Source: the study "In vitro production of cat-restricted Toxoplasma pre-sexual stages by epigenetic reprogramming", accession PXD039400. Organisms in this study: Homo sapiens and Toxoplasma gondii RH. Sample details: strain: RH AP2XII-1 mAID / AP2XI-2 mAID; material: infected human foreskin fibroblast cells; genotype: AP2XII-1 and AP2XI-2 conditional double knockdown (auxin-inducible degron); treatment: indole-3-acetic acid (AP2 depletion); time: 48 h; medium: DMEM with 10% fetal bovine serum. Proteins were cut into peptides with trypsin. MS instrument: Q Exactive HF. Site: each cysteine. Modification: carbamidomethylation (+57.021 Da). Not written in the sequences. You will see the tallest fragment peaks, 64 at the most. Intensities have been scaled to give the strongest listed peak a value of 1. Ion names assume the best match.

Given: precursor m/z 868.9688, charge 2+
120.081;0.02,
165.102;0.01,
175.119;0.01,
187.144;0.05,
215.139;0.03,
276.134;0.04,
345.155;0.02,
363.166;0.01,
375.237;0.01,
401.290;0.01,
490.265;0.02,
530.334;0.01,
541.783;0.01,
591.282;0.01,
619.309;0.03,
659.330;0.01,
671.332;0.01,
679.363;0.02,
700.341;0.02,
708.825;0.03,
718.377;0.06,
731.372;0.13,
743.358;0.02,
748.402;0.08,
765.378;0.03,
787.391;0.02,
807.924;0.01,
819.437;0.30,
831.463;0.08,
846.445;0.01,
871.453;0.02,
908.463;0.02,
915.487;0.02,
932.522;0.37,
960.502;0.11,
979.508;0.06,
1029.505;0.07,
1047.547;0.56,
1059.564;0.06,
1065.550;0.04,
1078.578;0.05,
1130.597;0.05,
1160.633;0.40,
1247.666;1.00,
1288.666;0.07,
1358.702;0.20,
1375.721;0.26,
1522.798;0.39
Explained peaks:
175.12,y1 +R
401.29,y3 +LL
530.33,y4 +E
748.40,y5 +W(diox)
819.44,y6 +A
932.52,y7 +I
1047.55,y8 +D
1160.63,y9 +L
1247.67,y10 +S
1375.72,y11 +Q
1522.80,y12 +F
215.14,b2 +TI
490.27,b4 +FQ
731.37,y5-17
915.49,y7-17
1358.70,y11-17
679.36,y11-18(2+)
787.39,b7-18
187.14,a2
276.13,int(FQ)
345.16,int(FQS-18)
363.17,int(FQS)
120.08,F immonium
First choice: TIFQSLDIAW(diox)ELLR
Confidence: 90%
Formula: C80H125N19O24; Theoretical neutral mass: 1735.9145 Da; Error: +4.9 ppm; Bond coverage: 11 of 13; Species: Toxoplasma gondii; Residues the ladder does not order: T1-I2